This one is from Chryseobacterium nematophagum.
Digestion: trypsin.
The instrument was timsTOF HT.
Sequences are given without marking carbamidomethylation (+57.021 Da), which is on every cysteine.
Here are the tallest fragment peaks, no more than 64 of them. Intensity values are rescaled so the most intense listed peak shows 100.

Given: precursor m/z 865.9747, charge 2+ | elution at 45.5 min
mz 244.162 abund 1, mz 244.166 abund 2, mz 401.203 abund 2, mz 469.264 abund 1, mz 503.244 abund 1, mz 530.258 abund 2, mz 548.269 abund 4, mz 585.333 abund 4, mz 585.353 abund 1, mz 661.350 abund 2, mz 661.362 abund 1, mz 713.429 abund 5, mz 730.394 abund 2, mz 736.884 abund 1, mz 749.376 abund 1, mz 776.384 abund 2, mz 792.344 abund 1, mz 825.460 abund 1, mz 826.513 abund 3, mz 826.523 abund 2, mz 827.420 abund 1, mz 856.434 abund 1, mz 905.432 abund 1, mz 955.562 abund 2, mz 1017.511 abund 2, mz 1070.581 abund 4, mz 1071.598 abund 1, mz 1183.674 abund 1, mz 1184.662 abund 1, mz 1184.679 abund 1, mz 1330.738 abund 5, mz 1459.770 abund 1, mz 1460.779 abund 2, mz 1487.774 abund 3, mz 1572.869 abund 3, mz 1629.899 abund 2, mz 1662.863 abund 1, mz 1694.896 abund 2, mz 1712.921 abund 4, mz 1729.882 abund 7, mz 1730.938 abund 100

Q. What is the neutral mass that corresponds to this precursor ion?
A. Taking the proton mass 1.00728 off the m/z and then multiplying by 2 gives 1729.935 Da.

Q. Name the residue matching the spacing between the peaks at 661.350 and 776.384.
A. The distance between the peaks is 115.034, which fits the residue mass of asparagine (N) with deamidation, 115.027.

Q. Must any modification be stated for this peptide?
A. Yes. The peptide carries the following: deamidation on N7.

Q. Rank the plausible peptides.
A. TGLEFIN[+0.9840]EIKGGNIPK
Conf.: near certain, 99%

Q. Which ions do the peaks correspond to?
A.
- y2+, 244.166
- b4+, 401.203
- b5-H2O+, 530.258
- b5+, 548.269
- y6+, 585.333
- b6+, 661.350
- y7+, 713.429
- y13++, 730.394
- b7+, 776.384
- y8+, 826.513
- b8+, 905.432
- y9+, 955.562
- y10+, 1070.581
- y11+, 1183.674
- y11+ isotope, 1184.679
- y12+, 1330.738
- y13+, 1459.770
- b14+, 1487.774
- y14+, 1572.869
- y15+, 1629.899
- prec+, 1730.938

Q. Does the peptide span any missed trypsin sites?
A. Missed cleavage count: 1; located after K10.

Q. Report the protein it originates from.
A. Elongation factor G (fusA, A0A3M7LG00), residues 533 to 548.